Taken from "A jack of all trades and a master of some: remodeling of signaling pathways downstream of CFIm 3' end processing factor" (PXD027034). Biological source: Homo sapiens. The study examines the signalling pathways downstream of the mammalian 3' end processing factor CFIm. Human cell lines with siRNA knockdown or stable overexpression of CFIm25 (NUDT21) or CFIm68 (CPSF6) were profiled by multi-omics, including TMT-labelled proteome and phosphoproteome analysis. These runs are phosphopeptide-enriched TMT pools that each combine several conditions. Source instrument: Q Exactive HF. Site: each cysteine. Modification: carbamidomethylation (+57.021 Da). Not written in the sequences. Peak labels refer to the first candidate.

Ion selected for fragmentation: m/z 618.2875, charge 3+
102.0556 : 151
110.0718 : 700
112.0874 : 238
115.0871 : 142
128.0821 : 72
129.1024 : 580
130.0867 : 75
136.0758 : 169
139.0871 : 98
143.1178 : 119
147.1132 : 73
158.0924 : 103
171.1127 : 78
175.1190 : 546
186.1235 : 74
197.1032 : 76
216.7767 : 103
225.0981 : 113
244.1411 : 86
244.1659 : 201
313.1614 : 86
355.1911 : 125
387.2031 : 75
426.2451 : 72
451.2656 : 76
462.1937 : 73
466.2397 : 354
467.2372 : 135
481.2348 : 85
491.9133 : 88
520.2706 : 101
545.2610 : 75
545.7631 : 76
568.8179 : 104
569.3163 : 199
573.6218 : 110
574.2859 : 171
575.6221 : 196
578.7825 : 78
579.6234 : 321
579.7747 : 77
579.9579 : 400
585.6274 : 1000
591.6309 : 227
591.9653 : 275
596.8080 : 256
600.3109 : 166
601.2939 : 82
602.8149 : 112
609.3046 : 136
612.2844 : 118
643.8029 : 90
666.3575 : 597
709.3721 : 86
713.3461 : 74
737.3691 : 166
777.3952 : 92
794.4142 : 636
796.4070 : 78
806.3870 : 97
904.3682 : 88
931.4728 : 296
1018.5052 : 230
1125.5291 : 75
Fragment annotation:
ion	m/z
prec-H3PO4^3+	585.63
Imm-H	110.07
y6	794.41
y5	666.36
y1	175.12
y7^2+	466.24
y7	931.47
Imm-R-NH3	112.09
y8	1018.51
Imm-Y	136.08
b6-H3PO4	600.31
b7-H3PO4	737.37
prec-H2O^3+	612.28
int. SH	225.10
y1-NH3	158.09
y6-NH3	777.40
b8-H2O	904.37
b2	244.14
b3-H3PO4	313.16
b9-H3PO4^2+	481.23
y3	451.27
b10-H3PO4^2+ isotope	545.76
int. SH-CO	197.10
b10-H3PO4^2+	545.26
y12-NH3^2+	713.35
b4-H3PO4	426.25
Ranking:
  RSS(+79.97)LSSHSHQSQIYR [uncertain]
  RSSLS(+79.97)SHSHQSQIYR [outside chance]
  RSSLSS(+79.97)HSHQSQIYR [outside chance]
  RS(+79.97)SLSSHSHQSQIYR [outside chance]
Protein match: Protein transport protein Sec16A (SEC16A, O15027)
Protein positions: 1367-1381
Taxon: Homo sapiens
Observed mass: 1851.841 Da